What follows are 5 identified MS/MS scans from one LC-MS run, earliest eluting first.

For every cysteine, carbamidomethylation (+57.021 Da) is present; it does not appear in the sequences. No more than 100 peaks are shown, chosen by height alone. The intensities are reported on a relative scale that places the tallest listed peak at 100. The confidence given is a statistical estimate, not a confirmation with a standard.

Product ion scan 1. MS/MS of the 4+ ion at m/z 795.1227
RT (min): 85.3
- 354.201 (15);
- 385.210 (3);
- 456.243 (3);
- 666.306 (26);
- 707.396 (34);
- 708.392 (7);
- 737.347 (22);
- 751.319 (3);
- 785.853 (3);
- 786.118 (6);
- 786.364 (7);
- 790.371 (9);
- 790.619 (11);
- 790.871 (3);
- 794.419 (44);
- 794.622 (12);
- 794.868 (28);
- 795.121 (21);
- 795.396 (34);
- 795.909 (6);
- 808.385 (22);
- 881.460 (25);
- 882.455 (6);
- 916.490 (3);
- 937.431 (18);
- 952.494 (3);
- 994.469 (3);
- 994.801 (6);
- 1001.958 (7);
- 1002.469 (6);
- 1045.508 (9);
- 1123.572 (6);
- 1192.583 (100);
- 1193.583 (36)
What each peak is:
  707.396 y6
  794.868 parent++++ M+1
  881.460 y8
  795.121 parent++++ M+2
  937.431 y27+++
  354.201 y6++
  794.622 parent++++
  790.619 parent-NH3++++ M+1
  790.371 parent-NH3++++
  1001.958 y19++
  1002.469 y19++ M+1
  1123.572 y11
  994.801 y29+++ M+1
  952.494 y9
  790.871 parent-NH3++++ M+2
  751.319 b9
  994.469 y29+++
Interpretation: GHNGGGGVDFFKPHETTNAEGNASSPHNLAR as its M+2 isotope
Match confidence: 0.85

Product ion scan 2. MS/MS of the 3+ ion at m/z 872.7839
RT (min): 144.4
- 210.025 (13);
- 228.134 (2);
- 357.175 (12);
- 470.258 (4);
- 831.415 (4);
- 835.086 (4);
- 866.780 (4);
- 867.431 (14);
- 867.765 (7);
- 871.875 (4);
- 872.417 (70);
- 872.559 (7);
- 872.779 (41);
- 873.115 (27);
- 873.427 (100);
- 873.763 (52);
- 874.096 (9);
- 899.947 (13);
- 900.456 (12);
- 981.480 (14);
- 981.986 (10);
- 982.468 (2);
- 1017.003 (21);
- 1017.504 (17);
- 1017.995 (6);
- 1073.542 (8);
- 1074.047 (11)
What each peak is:
  1017.003 y17++
  1017.504 y17++ M+1
  981.480 y16++
  899.947 y15++
  357.175 b3
  900.456 y15++ M+1
  1074.047 y18++ M+1
  981.986 y16++ M+1
  1073.542 y18++
  470.258 b4
  866.780 parent-NH3+++
  831.415 y14++
  228.134 b2
Interpretation: LNELLAYHTGQDLETIKRDTER as its M+1 isotope
Match confidence: 0.90

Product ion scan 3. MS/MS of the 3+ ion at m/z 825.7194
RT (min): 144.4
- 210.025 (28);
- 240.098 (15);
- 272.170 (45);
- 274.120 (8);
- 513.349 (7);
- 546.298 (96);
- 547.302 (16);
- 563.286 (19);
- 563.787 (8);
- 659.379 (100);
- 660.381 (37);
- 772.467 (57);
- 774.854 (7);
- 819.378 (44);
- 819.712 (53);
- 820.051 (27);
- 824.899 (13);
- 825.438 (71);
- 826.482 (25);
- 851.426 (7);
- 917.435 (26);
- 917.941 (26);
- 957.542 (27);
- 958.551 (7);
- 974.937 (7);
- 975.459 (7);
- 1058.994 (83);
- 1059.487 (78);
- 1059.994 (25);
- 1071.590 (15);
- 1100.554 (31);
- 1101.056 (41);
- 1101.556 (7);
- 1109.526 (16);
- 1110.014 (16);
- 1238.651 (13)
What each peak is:
  1058.994 y17++
  1059.487 y17++ M+1
  819.712 parent-H2O+++ M+1
  272.170 y2
  819.378 parent-H2O+++
  820.051 parent-H2O+++ M+2
  917.435 y14++
  917.941 y14++ M+1
  1059.994 y17++ M+2
  1109.526 y18++
  240.098 b2-NH3
  774.854 y12++
  974.937 y15++
Interpretation: QQTPADWVYVNHFDDTREPR as its M+1 isotope
Match confidence: 0.85

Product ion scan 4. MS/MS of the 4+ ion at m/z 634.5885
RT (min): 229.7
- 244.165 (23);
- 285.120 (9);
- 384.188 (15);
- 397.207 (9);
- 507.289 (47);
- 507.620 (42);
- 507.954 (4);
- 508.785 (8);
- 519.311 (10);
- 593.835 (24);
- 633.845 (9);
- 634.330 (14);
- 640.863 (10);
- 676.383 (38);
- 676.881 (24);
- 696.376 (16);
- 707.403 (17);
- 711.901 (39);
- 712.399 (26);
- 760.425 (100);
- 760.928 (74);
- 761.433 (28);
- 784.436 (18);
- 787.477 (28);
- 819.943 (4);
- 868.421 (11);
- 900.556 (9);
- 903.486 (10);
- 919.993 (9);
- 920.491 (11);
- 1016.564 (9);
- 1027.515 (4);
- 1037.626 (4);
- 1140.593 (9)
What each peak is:
  760.425 y14++
  760.928 y14++ M+1
  507.289 y14+++
  507.620 y14+++ M+1
  711.901 y13++
  676.383 y12++
  761.433 y14++ M+2
  787.477 y7
  712.399 y13++ M+1
  676.881 y12++ M+1
  696.376 b6
  868.421 b8
  920.491 y17++ M+1
  640.863 y11++
  519.311 y9++
  919.993 y17++
  900.556 y8
  397.207 b4
  1037.626 y9
  507.954 y14+++ M+2
Interpretation: GPLEWLGDFPAAGWHLTAAQLRK as its M+1 isotope
Match confidence: 0.90

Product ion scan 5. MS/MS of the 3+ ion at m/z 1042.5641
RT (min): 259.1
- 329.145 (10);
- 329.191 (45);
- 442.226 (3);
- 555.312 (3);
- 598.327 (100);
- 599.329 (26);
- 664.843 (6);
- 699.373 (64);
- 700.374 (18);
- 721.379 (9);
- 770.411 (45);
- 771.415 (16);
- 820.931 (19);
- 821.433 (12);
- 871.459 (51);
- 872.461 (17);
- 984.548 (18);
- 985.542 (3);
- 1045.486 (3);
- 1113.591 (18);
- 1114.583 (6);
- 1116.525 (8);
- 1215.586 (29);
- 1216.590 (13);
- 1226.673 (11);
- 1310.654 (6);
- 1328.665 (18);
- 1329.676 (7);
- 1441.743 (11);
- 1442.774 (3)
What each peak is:
  598.327 y6
  699.373 y7
  871.459 y9
  329.191 y3
  770.411 y8
  599.329 y6 M+1
  700.374 y7 M+1
  984.548 y10
  1113.591 y11
  872.461 y9 M+1
  771.415 y8 M+1
  1226.673 y12
  329.145 int(QAE)
  442.226 int(LQAE)
Interpretation: M(+15.99)GTGVDELLEAVLLQAEILELTATPTAPGR as its M+1 isotope
Match confidence: 0.85

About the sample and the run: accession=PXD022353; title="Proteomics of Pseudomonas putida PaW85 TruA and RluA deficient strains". Organism(s): Pseudomonas putida KT2440. Sample conditions: strain: PaW85 (KT2440 isogenic); material: whole cells; genotype: rluA deletion; medium: M9 glucose + casamino acids; time: mid-log phase. Protease for the digest: trypsin. Acquisition was done on LTQ Orbitrap XL.